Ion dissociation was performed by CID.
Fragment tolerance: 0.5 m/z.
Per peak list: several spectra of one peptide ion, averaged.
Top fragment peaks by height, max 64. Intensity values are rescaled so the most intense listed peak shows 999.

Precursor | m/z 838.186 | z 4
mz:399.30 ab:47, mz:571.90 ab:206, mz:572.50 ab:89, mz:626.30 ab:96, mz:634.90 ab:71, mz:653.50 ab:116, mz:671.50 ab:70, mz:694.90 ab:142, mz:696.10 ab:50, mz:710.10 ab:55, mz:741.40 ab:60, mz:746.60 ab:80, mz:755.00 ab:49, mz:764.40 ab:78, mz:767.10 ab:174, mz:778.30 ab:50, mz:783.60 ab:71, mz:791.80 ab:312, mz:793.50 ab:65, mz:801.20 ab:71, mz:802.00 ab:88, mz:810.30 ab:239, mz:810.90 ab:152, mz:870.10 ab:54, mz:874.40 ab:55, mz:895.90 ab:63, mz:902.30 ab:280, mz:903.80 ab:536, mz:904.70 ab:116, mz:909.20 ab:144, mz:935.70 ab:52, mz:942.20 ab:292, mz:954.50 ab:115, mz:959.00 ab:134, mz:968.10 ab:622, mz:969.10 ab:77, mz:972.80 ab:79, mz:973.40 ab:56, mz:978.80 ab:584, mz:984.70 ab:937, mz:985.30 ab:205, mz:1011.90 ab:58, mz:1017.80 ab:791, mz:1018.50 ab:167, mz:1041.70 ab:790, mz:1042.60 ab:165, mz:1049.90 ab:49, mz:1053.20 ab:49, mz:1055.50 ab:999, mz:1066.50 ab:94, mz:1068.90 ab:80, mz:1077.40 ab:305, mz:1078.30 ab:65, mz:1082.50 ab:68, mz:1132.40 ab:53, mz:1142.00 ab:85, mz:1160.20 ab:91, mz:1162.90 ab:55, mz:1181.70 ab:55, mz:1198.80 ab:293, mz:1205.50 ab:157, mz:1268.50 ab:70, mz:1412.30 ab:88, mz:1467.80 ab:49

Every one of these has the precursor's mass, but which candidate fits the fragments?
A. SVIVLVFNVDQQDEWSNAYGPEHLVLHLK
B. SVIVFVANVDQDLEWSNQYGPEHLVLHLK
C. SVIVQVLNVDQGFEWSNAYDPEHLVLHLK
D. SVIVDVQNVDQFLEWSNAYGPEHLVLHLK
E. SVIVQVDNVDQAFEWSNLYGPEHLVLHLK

It's E: SVIVQVDNVDQAFEWSNLYGPEHLVLHLK.

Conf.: 99%
Ions assigned: b4 (399.30), y10^2 (571.90), b6 (626.30), y11^2 (653.50), y17^3 (694.90), y12^2 (710.10), b7 (741.40), y13^2 (767.10), y14^2 (810.30), y15^2 (903.80), y23^3 or b16^2 (909.20), y24^3 (942.20), b9 (954.50), y16-H2O^2 (959.00), y16^2 (968.10), y25^3 (984.70), y26^3 (1017.80), y17^2 (1041.70), y27^3 (1055.50), y18^2 (1077.40), b21^2 (1181.70), y20^2 (1198.80), b12 (1268.50)